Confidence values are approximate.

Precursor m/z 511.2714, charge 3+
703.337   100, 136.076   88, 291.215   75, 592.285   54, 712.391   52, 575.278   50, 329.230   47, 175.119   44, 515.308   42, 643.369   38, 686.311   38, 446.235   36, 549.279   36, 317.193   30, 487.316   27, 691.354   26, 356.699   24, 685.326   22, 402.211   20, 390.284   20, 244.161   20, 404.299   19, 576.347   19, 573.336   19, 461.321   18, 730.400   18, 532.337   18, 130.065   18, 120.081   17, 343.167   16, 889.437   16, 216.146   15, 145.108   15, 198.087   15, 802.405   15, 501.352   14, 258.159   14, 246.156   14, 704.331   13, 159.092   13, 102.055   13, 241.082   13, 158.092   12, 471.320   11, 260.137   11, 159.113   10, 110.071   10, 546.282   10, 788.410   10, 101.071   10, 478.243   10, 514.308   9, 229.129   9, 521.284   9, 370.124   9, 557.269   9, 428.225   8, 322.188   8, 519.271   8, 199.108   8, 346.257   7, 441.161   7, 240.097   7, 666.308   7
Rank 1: (+144.10)-ALWQSVQEEAAR (0.99)
Theoretical neutral mass: 1530.7912 Da
Mass error: +0.7 ppm
Cleavages seen: 11 of 11
From protein: 4-hydroxyphenylpyruvate dioxygenase-like protein (Hpdl, Q8K248)
Measured neutral mass: 1530.792 Da
Order not shown by the fragments: none
Matched peaks:
- 703.337: y6
- 712.391: b5-H2O
- 575.278: y5
- 329.230: b2
- 175.119: y1
- 515.308: b3
- 643.369: b4
- 686.311: y6-NH3
- 446.235: y4
- 317.193: y3
- 487.316: a3
- 685.326: y6-H2O
- 730.400: b5
- 343.167: y6-H2O++
- 889.437: y8
- 216.146: b1
- 145.108: intact tag
- 802.405: y7
- 246.156: y2
- 159.092: immonium W
- 102.055: immonium E
- 158.092: y1-NH3
- 101.071: immonium Q
- 229.129: y2-NH3
- 557.269: y5-H2O
- 428.225: y4-H2O

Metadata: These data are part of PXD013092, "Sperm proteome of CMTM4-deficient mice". The biological material was derived from Mus musculus. Sample details: material: sperm; itraq mix: Cmtm4 knockout and wild type. Proteins were cut into peptides with trypsin. Acquired on Q Exactive.